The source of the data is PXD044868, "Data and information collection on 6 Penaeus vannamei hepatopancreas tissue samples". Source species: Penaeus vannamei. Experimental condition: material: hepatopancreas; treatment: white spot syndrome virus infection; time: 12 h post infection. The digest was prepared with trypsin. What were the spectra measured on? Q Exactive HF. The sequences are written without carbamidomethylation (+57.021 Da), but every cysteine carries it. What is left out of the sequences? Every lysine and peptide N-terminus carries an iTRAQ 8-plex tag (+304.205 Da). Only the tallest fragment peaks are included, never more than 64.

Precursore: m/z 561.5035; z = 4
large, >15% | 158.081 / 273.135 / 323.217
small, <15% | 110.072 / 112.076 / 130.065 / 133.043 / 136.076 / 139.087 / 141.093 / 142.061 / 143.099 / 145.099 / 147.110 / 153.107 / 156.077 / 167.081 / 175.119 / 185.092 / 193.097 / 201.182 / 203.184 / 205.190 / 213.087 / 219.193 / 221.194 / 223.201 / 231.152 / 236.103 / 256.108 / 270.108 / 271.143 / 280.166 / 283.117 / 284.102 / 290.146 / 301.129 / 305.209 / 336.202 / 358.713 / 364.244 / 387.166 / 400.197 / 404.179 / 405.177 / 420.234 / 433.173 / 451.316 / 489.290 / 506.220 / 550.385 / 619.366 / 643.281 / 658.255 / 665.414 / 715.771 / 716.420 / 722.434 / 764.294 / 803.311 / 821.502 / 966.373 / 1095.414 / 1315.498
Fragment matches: 110.072 immonium H; 133.043 immonium C(cam); 136.076 immonium Y; 175.119 y1; 270.108 int(PDG); 290.146 y2; 387.166 y3-H2O; 405.177 y3; 433.173 int(PDGY); 506.220 y4; 643.281 y5; 658.255 y10++; 715.771 y11++; 716.420 b4; 764.294 y12++; 803.311 y6; 966.373 y7; 1095.414 y8; 1315.498 y10
Rank 1: PSINPDGYEYCHTDDR
Match probability: 0.99
Mods: only the fixed ones
Chemical formula: C88[13C]7H139N26[15N]O34S
Theoretical neutral mass: 2241.9904 Da
Cleavages seen: 11 of 15
Neutral mass: 2241.985 Da
Specificity: one end was not made by the enzyme
Order not fixed by the main ion series: P1-N4, G7-Y8